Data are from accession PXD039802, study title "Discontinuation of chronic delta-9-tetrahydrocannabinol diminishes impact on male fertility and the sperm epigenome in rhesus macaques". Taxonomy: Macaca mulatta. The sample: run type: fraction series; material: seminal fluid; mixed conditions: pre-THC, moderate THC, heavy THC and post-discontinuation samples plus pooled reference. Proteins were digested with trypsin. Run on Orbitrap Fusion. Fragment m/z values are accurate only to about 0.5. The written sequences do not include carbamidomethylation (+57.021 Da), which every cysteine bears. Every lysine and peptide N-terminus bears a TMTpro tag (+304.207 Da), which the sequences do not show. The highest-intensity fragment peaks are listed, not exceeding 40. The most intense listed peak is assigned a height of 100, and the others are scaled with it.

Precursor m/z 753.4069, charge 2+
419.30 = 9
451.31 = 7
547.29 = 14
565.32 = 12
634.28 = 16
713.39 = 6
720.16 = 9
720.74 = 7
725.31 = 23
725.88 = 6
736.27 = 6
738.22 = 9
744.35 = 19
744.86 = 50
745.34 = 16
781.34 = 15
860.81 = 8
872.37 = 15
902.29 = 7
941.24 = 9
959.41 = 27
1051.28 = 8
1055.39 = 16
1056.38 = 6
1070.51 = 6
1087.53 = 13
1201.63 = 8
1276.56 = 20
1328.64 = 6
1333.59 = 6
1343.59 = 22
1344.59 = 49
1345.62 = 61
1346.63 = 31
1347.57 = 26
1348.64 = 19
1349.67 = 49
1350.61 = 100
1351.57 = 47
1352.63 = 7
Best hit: NQSFCNK, probability 99%
PTMs: only the fixed ones | Theoretical neutral mass: 1504.7953 Da | Precursor error: +2.6 ppm | Share of listed intensity explained: 26% | Bond coverage: 6 of 6 | Precursor neutral mass: 1504.799 Da | Residues whose order the peaks leave open: none
Assigned peaks:
419.30 = 9 (b1)
451.31 = 7 (y1)
547.29 = 14 (b2)
565.32 = 12 (y2)
634.28 = 16 (b3)
713.39 = 6 (none)
720.16 = 9 (none)
720.74 = 7 (none)
725.31 = 23 (y3)
725.88 = 6 (none)
736.27 = 6 (none)
738.22 = 9 (none)
744.35 = 19 (p-H2O++)
744.86 = 50 (none)
745.34 = 16 (none)
781.34 = 15 (b4)
860.81 = 8 (none)
872.37 = 15 (y4)
902.29 = 7 (none)
941.24 = 9 (b5)
959.41 = 27 (y5)
1051.28 = 8 (none)
1055.39 = 16 (b6)
1056.38 = 6 (b6 iso1)
1070.51 = 6 (y6-NH3)
1087.53 = 13 (y6)
1201.63 = 8 (none)
1276.56 = 20 (none)
1328.64 = 6 (none)
1333.59 = 6 (none)
1343.59 = 22 (none)
1344.59 = 49 (none)
1345.62 = 61 (none)
1346.63 = 31 (none)
1347.57 = 26 (none)
1348.64 = 19 (none)
1349.67 = 49 (none)
1350.61 = 100 (none)
1351.57 = 47 (none)
1352.63 = 7 (none)